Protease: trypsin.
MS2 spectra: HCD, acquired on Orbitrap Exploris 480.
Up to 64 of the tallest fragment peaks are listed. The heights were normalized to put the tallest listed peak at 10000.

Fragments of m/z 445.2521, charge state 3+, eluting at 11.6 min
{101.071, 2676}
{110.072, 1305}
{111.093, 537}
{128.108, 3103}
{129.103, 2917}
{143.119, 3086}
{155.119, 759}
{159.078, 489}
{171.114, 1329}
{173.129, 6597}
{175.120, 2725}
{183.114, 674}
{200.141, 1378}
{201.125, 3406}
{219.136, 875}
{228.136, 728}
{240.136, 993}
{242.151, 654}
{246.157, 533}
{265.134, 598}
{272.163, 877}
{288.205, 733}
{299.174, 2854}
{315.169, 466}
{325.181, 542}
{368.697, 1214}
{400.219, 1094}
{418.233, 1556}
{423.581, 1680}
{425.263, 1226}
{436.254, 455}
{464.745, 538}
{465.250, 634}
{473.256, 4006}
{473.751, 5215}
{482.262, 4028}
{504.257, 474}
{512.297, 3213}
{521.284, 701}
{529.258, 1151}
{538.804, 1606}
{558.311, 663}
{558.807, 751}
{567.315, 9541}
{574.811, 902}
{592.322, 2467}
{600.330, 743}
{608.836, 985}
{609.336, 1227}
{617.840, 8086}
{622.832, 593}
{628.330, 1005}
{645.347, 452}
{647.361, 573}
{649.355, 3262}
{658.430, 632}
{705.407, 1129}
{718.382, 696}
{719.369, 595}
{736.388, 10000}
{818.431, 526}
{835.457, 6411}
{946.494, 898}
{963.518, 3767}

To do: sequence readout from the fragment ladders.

From precursor m/z 445.2521 and charge 3+, the neutral mass comes to 1332.734 Da.

y series, read from the C-terminus, starting from water plus a proton (19.018):
y1 175.120: +156.102 = R
y2 288.205: +113.085 = L/I
y3 425.263: +137.058 = H
y4 512.297: +87.034 = S
y5 649.355: +137.058 = H
y6 736.388: +87.033 = S
y7 835.457: +99.069 = V
y8 963.518: +128.061 = Q
Spacing between the final y ion and MH+: 370.22 = an unassigned stretch

From these steps alone: [370.22]QVSHSHLR. L stands for leucine or isoleucine, which have the same mass.

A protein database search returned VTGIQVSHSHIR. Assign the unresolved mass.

The gap of 370.22 is VTGI, calculated 370.222.
Total: 1332.726 Da calculated, 1332.734 Da from the precursor.

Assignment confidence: high, 99%
Fragment assignments: 736.388 = y6 | 567.315 = y10++ | 617.840 = y11++ | 173.129 = a2 | 835.457 = y7 | 473.751 = y8-NH3++ | 482.262 = y8++ | 473.256 = y8-H2O++ | 963.518 = y8 | 201.125 = b2 | 649.355 = y5 | 512.297 = y4 | 143.119 = internal-GI-CO | 299.174 = internal-GIQ | 175.120 = y1 | 101.071 = imm(Q) | 538.804 = y9++ | 418.233 = y7++ | 200.141 = internal-QV-CO | 171.114 = internal-GI | 110.072 = imm(H) | 609.336 = y11-H2O++ isotope | 425.263 = y3 | 368.697 = y6++ | 400.219 = internal-TGIQ | 240.136 = b3-H2O | 608.836 = y11-H2O++ | 946.494 = y8-NH3 | 272.163 = internal-TGI | 558.807 = y10-NH3++ | 288.205 = y2 | 228.136 = internal-QV | 718.382 = y6-H2O | 183.114 = b2-H2O | 558.311 = y10-H2O++ | 242.151 = internal-IQ | 719.369 = y6-NH3 | 325.181 = y5++ | 818.431 = y7-NH3 | 159.078 = internal-TG | 315.169 = internal-QVS